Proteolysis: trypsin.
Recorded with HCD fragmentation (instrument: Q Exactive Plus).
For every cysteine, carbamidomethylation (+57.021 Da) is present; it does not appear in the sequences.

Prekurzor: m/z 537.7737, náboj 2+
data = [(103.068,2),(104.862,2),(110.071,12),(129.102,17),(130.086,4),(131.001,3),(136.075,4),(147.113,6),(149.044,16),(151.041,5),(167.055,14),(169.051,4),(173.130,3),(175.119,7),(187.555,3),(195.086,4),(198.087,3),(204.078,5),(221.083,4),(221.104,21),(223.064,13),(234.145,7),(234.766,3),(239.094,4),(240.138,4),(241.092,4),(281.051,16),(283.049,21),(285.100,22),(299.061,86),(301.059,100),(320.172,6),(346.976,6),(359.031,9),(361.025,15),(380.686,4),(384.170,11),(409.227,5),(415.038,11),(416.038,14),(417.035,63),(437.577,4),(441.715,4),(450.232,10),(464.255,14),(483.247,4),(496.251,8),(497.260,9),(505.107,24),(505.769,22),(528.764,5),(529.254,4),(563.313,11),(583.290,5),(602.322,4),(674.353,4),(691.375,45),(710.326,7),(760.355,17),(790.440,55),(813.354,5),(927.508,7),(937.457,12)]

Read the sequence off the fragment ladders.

Precursor: m/z 537.7737; charge: 2+; neutral mass: 1073.533 Da.

Reading the y ions from the C-terminus, with water plus a proton (19.018) as the start:
y1 175.119: +156.101 = R
y(n) 450.232: +275.113 = maybe F + Q, or K + M(+15.99), or M(+15.99) + Q; order not shown
y(n) 563.313: +113.081 = L/I
y(n) 691.375: +128.062 = Q
y(n) 790.440: +99.065 = V
y(n) 927.508: +137.068 = H
Subtract the last y ion from the whole peptide (MH+): 147.03 = M(+15.99)

Series: b; read from: N-terminus; start: a proton (1.007):
b2 285.100: +284.093 = maybe H + M(+15.99); order not shown
b3 384.170: +99.070 = V

Result: M(ox)HVQL<gap 275.113>R, incomplete where a mass is shown. L stands for leucine or isoleucine, which have the same mass.

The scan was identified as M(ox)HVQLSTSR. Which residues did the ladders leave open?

- STS: calculated 275.112, observed 275.113
The whole peptide comes to 1073.529 Da, against 1073.533 measured.

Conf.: 99%
Annotated peaks:
mz,ion
175.119,y1
450.232,y4
563.313,y5
691.375,y6
790.440,y7
927.508,y8
464.255,y8(2+)
285.100,b2
384.170,b3
674.353,y6-NH3
221.104,b2-CH4SO
320.172,b3-CH4SO
441.715,b8-H2O(2+)
528.764,precursor-H2O(2+)
529.254,precursor-NH3(2+)
110.071,imm(H)